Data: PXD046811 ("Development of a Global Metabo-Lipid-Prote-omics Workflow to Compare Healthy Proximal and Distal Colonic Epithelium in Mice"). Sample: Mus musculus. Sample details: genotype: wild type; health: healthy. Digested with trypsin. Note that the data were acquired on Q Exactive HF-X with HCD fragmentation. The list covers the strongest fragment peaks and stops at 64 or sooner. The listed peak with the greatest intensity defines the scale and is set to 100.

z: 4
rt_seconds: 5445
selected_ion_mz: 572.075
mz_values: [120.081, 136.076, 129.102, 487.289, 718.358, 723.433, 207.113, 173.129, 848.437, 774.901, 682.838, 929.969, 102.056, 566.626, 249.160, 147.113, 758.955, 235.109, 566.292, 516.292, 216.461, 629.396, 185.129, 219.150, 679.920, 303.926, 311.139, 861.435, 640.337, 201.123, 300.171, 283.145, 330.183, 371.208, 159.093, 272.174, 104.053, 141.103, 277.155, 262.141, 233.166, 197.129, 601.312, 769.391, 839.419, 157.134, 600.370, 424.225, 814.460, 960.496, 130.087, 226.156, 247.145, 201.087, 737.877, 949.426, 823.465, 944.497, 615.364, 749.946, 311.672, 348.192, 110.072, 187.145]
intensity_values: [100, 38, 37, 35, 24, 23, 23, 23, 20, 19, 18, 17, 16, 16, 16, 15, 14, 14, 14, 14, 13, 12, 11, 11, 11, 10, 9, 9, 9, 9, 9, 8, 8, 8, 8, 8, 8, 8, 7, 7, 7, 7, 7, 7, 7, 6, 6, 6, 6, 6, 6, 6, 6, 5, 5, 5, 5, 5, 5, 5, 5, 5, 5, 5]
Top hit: IWAPTAEASTELTGLKEVIKK, fairly high, 90%
PTMs: none; Molecular formula: C104H173N25O32; Intensity explained: 24%; Backbone bonds with an ion: 8 of 20; Species: Mus musculus; Residues whose order the peaks leave open: I1-W2, P4-A6, E11-K20
Peak assignments: y1 147.113, y11++ 629.396, y12++ 679.920, y13++ 723.433, y14++ 758.955, y15++ 823.465, b2 300.171, b3 371.208, b6 640.337, b7 769.391, y1-H2O 129.102, y1-NH3 130.087, y14-H2O++ 749.946, y15-H2O++ 814.460, a2 272.174, imm E 102.056, imm W 159.093